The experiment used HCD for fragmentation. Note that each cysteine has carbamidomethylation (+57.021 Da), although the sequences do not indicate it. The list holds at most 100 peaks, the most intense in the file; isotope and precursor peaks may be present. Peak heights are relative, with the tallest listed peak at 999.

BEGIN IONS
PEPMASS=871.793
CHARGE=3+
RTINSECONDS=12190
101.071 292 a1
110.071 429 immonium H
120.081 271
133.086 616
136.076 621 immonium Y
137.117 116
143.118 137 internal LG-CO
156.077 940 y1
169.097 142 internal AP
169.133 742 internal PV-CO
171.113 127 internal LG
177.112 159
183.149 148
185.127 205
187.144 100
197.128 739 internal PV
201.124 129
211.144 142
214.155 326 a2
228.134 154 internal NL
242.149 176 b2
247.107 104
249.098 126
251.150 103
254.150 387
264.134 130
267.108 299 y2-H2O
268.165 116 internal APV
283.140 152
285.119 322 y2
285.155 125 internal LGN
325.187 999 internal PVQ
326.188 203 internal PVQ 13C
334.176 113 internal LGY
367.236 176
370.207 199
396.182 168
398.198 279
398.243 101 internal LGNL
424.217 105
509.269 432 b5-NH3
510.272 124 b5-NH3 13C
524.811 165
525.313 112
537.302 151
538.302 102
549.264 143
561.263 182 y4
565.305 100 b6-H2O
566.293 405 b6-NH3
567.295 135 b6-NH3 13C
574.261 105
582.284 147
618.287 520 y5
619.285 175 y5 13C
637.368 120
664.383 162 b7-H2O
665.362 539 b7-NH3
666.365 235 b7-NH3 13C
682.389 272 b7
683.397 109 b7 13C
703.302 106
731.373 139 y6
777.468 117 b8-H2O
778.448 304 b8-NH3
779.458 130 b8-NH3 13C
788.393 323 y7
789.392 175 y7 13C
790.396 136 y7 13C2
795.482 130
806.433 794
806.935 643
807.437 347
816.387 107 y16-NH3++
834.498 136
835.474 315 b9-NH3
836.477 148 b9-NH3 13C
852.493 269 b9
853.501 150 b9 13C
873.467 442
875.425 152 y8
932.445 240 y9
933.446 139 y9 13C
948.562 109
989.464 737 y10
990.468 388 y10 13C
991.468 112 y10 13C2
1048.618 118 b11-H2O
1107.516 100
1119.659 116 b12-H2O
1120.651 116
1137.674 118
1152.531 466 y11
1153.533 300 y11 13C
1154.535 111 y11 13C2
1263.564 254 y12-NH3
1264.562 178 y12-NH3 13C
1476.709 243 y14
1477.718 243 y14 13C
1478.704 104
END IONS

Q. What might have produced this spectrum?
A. QLGNLGVLGITAPVQYGGSGLGYLEH
Assignment confidence: 99%
Close rivals: n/a

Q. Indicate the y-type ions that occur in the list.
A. y1, y2, y4, y5, y6, y7, y8, y9, y10, y11 and y14.

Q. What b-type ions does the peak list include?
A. b2, b7 and b9.

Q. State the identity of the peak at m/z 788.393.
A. It is y7 at m/z 788.393: the last 7 residues (GLGYLEH), charge 1+.

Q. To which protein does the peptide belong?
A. Isovaleryl-CoA dehydrogenase, mitochondrial (IVD, P26440), residues 86 to 111.